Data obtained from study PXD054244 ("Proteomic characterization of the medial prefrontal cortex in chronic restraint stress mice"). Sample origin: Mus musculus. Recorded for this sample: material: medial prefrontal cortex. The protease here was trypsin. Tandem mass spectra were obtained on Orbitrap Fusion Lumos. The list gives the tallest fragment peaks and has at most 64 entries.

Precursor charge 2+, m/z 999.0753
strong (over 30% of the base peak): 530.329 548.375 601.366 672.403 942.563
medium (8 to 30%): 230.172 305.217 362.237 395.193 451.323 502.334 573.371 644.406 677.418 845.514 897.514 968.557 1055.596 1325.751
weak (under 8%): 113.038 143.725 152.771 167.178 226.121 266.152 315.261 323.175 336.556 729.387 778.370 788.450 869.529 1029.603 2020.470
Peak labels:
  451.323 y1
  548.375 y2
  677.418 y3
  845.514 y5
  942.563 y6
  1029.603 y7
  1325.751 y11
  362.237 b1
  530.329 b3
  601.366 b4
  672.403 b5
  897.514 b8
  968.557 b9
  502.334 a3
  573.371 a4
  644.406 a5
  226.121 int. APG
  266.152 int. PPA
  395.193 int. PPAE
  305.217 intact tag
Top hit: (tmtpro)-GPAAAPGAASPPAEPK(tmtpro) 99%
Formula: C77[13C]14H147N19[15N]4O26; Protein match: Ubiquilin-2 (Ubqln2, Q9QZM0); Residues: 16-31; Protein's organism: Mus musculus; Measured neutral mass: 1996.136 Da